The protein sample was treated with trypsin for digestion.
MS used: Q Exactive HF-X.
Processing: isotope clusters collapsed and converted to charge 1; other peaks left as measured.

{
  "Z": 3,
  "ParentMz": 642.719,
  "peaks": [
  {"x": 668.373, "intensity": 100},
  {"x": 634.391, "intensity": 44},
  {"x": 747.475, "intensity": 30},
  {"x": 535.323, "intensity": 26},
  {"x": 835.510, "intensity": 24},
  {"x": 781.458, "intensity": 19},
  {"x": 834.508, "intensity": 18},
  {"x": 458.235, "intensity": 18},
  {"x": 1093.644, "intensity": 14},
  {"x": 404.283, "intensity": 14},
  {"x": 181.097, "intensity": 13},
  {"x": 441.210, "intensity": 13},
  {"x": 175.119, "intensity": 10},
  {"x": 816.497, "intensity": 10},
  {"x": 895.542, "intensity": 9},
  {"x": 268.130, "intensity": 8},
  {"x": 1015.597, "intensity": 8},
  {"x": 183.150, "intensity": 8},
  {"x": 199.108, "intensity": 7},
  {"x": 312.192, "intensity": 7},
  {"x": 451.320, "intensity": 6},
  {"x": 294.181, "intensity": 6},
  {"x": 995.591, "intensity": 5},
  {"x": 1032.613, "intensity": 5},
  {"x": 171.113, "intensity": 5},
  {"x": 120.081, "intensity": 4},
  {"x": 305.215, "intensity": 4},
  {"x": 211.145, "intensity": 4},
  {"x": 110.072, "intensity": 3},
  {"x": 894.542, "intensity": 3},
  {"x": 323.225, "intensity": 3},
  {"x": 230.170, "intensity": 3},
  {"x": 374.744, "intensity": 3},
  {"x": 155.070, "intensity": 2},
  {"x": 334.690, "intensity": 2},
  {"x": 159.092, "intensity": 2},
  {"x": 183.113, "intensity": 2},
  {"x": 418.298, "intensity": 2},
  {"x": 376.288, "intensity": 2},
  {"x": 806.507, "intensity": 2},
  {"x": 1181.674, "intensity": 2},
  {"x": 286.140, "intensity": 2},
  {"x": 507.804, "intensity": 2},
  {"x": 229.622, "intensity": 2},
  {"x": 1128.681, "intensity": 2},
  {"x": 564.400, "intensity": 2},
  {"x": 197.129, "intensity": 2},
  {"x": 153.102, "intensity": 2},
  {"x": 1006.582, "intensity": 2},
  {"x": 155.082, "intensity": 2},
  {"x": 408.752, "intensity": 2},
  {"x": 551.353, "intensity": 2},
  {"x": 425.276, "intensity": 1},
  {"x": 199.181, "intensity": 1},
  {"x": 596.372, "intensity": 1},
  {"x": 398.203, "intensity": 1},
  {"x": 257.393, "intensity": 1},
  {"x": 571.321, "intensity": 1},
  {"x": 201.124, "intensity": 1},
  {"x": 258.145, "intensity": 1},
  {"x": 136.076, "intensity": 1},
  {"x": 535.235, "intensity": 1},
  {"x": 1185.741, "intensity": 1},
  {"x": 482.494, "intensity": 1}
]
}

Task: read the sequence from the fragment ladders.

The precursor m/z of 642.719 at charge 3+ translates to a neutral mass of 1925.135 Da.

y series, read from the C-terminus, starting from water plus a proton (19.018):
y1 175.119: +156.101 = R
y 458.235: +283.116 = perhaps P + W (order unknown)
y 571.321: +113.086 = L/I
y 668.373: +97.052 = P
y 781.458: +113.085 = L/I
y 894.542: +113.084 = L/I
y 995.591: +101.049 = T
From the last y ion to the intact peptide (MH+): 930.55 = an open gap

b ions read from the N-terminal end; the starting point is a proton (1.007):
b1 404.283: +403.276 = V with the terminal +304.21
b2 535.323: +131.040 = M
b3 634.391: +99.068 = V
b4 747.475: +113.084 = L/I
b5 834.508: +87.033 = S
b7 1032.613: +198.105 = perhaps P + T (order unknown)

Joining the ladders at b 834.508 and y 995.591: 97.05 = P

Partial sequence: [TMTpro]-VMVLSPTLLPL[gap 283.116]R. Leu and Ile weigh the same, so both are written L.

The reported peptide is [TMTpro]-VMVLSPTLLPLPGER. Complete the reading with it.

PGE accounts for the 283.116 gap (calc. 283.117).
Total: 1925.134 Da calculated, 1925.135 Da from the precursor.

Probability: 0.99
Fragment annotation:
- 155.082: internal-PG
- 171.113: internal-PT-CO
- 175.119: y1
- 181.097: y3^2
- 183.113: internal-LS-H2O
- 183.150: internal-LP-CO
- 199.108: internal-PT
- 201.124: internal-LS
- 211.145: internal-LP
- 229.622: y4^2
- 268.130: internal-SPT-H2O
- 286.140: internal-SPT
- 294.181: internal-PTL-H2O
- 305.215: whole tag
- 312.192: internal-PTL
- 334.690: y6^2
- 376.288: a1
- 404.283: b1
- 425.276: internal-PTLL
- 441.210: y4-NH3
- 458.235: y4
- 535.323: b2
- 571.321: y5
- 634.391: b3
- 668.373: y6
- 747.475: b4
- 781.458: y7
- 816.497: b5-H2O
- 834.508: b5
- 894.542: y8
- 995.591: y9
- 1032.613: b7